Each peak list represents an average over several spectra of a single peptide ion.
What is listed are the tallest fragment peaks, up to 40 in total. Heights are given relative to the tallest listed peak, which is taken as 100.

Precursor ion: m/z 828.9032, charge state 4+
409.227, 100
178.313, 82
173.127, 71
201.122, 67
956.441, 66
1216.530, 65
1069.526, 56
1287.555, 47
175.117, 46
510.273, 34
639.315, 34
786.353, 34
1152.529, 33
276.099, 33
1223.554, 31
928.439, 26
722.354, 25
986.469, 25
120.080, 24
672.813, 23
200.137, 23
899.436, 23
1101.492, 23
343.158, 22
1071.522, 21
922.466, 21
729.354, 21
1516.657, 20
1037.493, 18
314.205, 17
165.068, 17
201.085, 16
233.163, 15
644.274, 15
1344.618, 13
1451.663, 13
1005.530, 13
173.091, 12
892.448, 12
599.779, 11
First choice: SLIAGHM[+15.9949]TEIM[+15.9949]QLLNLDLADDSLM[+15.9949]ETPHR
How sure: confident, 99%
PTMs: oxidation on M7, oxidation on M11 and oxidation on M24
Formula: C139H230N38O49S3
Intensity explained: 77%
Source protein: GTP cyclohydrolase 1 (folE, P0A6T5)
Protein's organism: Escherichia coli
Peak labels:
173.13,a2+
175.12,y1+
201.12,b2+
276.10,M[+15.9949]Q internal
314.21,b3+
343.16,NLD internal
409.23,y3+
510.27,y4+
599.78,b11-H2O++
639.32,y5+
644.27,y11++
672.81,b12++
722.35,y6-CH4SO+
729.35,b13++
786.35,y6+
892.45,b9-CH4SO+
899.44,y7+
922.47,y8-CH4SO+
928.44,y16++
956.44,b9+
986.47,y8+
1005.53,b10-CH4SO+
1037.49,y9-CH4SO+
1069.53,b10+
1101.49,y9+
1152.53,y10-CH4SO+
1223.55,y11-CH4SO+
1287.56,y11+
1344.62,b12+
1451.66,y13-CH4SO+

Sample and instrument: Organism of origin: Escherichia coli. Fragmentation type: HCD.